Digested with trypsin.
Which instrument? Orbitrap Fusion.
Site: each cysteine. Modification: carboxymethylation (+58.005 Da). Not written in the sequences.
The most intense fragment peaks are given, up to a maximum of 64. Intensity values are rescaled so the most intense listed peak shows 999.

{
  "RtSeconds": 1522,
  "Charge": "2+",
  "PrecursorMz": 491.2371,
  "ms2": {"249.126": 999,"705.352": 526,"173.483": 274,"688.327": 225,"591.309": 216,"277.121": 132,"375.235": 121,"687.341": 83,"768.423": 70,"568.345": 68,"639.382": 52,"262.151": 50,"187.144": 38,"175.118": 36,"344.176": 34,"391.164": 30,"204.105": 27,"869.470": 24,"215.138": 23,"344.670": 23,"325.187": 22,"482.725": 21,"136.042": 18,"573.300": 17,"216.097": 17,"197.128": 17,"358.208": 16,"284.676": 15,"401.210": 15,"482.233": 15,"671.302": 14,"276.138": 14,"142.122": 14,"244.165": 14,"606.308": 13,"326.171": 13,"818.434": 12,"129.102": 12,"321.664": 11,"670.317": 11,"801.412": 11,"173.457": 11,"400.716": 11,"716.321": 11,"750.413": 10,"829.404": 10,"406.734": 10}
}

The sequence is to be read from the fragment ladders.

The precursor m/z of 491.2371 at charge 2+ translates to a neutral mass of 980.460 Da.

y series, C-terminal residue first, counted from water plus a proton (19.018):
y1 175.118: +156.100 = R
y2 262.151: +87.033 = S
y3 375.235: +113.084 = L/I
y5 591.309: +216.074 = possibly D + T, or E + S
y6 705.352: +114.043 = N
y7 818.434: +113.082 = L/I
From the final y ion to the full peptide (MH+): 163.03 = M(+31.99)

The b-ion series, read from the N-terminus, with a start of 1.007 (one proton):
b2 277.121: +276.114 = possibly E + F
b3 391.164: +114.043 = N

These singly charged ions give only part of the sequence: M(diox)LN[gap 216.074]LSR. Read L as L or I.

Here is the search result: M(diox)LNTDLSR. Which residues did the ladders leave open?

Gap 216.074 -> TD (216.075)
Its calculated mass is 980.460 Da, and the precursor gives 980.460.

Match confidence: 0.90
Ion assignments: {"136.042": "a1", "175.118": "y1", "216.097": "internal NT", "249.126": "a2", "262.151": "y2", "277.121": "b2", "344.176": "y6-H2O^2+", "344.670": "y6-NH3^2+", "358.208": "y3-NH3", "375.235": "y3", "391.164": "b3", "400.716": "y7-H2O^2+", "401.210": "y7-NH3^2+", "482.233": "parent-H2O^2+", "482.725": "parent-NH3^2+", "573.300": "y5-H2O", "591.309": "y5", "687.341": "y6-H2O", "688.327": "y6-NH3", "705.352": "y6", "801.412": "y7-NH3", "818.434": "y7"}